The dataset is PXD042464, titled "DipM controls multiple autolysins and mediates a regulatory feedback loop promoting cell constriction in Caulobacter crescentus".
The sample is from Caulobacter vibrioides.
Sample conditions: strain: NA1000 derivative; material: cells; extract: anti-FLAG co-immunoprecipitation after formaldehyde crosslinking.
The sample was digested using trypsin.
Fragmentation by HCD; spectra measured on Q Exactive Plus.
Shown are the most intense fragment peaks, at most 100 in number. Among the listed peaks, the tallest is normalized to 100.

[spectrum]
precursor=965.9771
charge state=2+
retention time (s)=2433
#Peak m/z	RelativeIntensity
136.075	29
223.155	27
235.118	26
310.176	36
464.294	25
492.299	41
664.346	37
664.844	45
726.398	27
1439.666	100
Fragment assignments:
m/z 310.176: y(2)
m/z 1439.666: y(11)
m/z 492.299: b(4)
m/z 726.398: b(6)
m/z 664.346: b(11)++
m/z 464.294: a(4)
m/z 235.118: internal HP
m/z 136.075: imm Y
m/z 664.844: b(11)++ M+1
Assignment: LQLHPHPVEFEMYYK 0.90
Calculated monoisotopic mass: 1929.9447 Da
Mass error: -2.6 ppm
Share of listed intensity explained: 93%
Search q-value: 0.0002
Taxon: Caulobacter vibrioides
Order not shown by the fragments: L1-H4, P5-H6, P7-E11, M12-Y13, Y14-K15